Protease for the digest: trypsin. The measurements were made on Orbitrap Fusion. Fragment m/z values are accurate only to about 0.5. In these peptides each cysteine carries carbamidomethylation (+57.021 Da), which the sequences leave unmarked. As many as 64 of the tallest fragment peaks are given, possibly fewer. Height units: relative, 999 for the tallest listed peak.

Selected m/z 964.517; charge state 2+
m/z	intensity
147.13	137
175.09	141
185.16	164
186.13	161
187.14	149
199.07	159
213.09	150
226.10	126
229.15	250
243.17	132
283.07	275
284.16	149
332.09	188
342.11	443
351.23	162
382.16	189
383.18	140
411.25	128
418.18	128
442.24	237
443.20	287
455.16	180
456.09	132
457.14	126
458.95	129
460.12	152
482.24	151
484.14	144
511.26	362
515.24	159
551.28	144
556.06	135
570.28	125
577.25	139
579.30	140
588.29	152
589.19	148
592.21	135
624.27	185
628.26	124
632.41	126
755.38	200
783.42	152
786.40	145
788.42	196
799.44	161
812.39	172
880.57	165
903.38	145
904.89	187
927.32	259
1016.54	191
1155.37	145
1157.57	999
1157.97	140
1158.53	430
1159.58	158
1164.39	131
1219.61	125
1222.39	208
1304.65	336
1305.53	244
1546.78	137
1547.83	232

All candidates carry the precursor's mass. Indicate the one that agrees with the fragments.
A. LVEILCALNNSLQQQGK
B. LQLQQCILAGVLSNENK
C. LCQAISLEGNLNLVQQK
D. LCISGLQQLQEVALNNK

The peptide is LVEILCALNNSLQQQGK (A). Matching b and y ions: 10 for A, 3 for B, 3 for C and 3 for D.

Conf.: 99%
Identified fragments: 147.13: y1 +K; 332.09: y3 +QG; 460.12: y4 +Q; 588.29: y5 +Q; 788.42: y7 +SL; 1016.54: y9 +NN; 213.09: b2 +LV; 342.11: b3 +E; 455.16: b4 +I; 799.44: b7 +LCA; 442.24: y4-H2O; 570.28: y5-H2O; 185.16: a2